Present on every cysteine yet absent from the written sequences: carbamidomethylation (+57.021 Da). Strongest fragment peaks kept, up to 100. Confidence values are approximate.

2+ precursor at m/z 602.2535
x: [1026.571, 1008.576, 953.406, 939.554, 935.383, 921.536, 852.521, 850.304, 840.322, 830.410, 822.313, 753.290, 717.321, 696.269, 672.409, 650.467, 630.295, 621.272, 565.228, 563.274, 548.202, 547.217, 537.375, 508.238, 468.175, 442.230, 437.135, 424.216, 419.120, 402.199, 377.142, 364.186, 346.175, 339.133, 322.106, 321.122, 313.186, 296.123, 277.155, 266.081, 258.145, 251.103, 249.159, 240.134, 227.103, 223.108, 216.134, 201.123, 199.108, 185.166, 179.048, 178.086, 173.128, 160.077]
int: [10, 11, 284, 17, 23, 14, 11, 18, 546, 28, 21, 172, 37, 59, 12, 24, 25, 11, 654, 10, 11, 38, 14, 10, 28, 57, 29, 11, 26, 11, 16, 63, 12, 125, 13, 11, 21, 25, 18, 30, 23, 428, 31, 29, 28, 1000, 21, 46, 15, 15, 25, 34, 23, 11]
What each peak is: no ion series assigned
Interpretation: unknown
Precursor neutral mass: 1202.492 Da

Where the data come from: Sample origin: Rattus rattus. The study asks whether p70S6 kinase phosphorylates the μ2 subunit (Ap2m1) of the endocytic adaptor complex AP2. The enzyme used for digestion was trypsin. Recorded with HCD fragmentation (instrument: LTQ Orbitrap Elite).